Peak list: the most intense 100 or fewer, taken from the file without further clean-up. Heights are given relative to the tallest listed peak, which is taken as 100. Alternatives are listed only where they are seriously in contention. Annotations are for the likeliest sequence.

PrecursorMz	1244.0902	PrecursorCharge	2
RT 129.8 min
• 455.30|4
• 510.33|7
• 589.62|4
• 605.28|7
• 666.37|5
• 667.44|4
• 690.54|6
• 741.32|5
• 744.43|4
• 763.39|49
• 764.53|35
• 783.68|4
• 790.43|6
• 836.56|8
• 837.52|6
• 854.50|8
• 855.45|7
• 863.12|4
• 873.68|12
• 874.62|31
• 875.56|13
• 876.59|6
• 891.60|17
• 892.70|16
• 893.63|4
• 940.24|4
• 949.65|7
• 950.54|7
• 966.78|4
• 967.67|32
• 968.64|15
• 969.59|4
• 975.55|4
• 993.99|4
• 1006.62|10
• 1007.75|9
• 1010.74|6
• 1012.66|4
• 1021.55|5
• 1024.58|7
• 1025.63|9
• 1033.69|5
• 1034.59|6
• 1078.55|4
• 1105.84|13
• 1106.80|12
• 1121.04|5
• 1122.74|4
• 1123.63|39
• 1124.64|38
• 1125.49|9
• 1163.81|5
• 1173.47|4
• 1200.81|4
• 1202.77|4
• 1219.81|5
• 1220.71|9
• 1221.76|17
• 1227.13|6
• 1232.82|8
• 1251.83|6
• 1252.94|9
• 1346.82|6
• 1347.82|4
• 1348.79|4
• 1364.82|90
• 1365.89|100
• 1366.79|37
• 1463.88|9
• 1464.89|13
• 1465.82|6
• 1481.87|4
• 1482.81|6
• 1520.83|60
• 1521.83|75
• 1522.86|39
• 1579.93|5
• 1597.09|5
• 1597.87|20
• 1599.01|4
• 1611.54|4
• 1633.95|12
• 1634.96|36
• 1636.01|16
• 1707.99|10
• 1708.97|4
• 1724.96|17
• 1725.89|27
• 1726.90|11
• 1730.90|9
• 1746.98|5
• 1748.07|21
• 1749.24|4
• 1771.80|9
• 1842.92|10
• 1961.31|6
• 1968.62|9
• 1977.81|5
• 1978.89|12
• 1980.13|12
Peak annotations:
1364.82 → y12
1520.83 → y14
763.39 → y7
1123.63 → b11
967.67 → b9
891.60 → y8
1724.96 → b16
968.64 → b9 13C
1464.89 → b14-NH3
1105.84 → b11-H2O
1633.95 → y15
1006.62 → y9 or b10-H2O
1707.99 → b16-NH3
1463.88 → y13
1220.71 → b12-NH3
836.56 → b8-H2O
1232.82 → y11-H2O
854.50 → b8
949.65 → b9-H2O
510.33 → y4
1024.58 → b10
1465.82 → b14-NH3 13C
1346.82 → y12-H2O
741.32 → b7
1219.81 → b12-H2O
666.37 → y6
1746.98 → y16
1579.93 → b15-NH3
1708.97 → b16-NH3 13C
1481.87 → b14
Peptide call: AC[Carbamidomethyl]AMSGYLLGVNPFDQPGVEAYK
Chance of being right: 90%
Elemental formula: C111H167N27O34S2 | Calculated mass: 2486.1610 Da | Share of listed intensity explained: 36% | Source protein: Glucose-6-phosphate isomerase (pgi, P80860)

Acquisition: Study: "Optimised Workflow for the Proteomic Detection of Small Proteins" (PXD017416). The sample was sourced from Bacillus subtilis subsp. subtilis str. 168. The sample: strain: 168 trp+; material: cells; extract: trypsin digest; method: LTQ Orbitrap Elite, CID. The peptides result from digestion with trypsin. Tandem mass spectra were obtained by CID. Fragments were measured at unit resolution, so match them within 0.5 m/z.